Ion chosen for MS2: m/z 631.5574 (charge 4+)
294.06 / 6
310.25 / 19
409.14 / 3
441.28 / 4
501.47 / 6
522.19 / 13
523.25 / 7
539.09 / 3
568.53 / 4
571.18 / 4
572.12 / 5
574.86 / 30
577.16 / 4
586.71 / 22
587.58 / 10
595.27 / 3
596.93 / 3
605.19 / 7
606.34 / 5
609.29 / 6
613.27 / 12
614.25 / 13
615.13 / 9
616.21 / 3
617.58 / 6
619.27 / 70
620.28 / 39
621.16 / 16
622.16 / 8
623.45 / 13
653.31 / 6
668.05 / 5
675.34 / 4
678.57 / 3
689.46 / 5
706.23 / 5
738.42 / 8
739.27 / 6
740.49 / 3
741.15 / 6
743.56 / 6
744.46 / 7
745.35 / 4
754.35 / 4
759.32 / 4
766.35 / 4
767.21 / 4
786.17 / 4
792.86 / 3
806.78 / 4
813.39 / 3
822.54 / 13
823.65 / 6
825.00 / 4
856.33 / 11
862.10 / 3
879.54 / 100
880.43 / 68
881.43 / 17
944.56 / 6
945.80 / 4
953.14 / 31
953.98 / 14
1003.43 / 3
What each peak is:
- y2 +FK, 294.06
- y3 +D, 409.14
- y4 +L, 522.19
- y5 +P, 619.27
- y5²⁺, 310.25
- y6 +F, 766.35
- y12²⁺, 754.35
- b13²⁺, 822.54
- b14³⁺ +N, 586.71
- b15²⁺ +F, 953.14
- b14²⁺ or b7, 879.54
Interpretation: YIEDMINHHLDVYNFPLDFK (99%)
Modifications: none
Molecular formula: C118H167N27O33S
Precursor error: +2.6 ppm
Bond coverage: 7 of 19
Order not fixed by the main ion series: Y1-H8, H9-Y13, F19-K20

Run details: Digestion enzyme: trypsin. Dissociation method: CID. The fragment scans are low resolution (about ±0.5 m/z).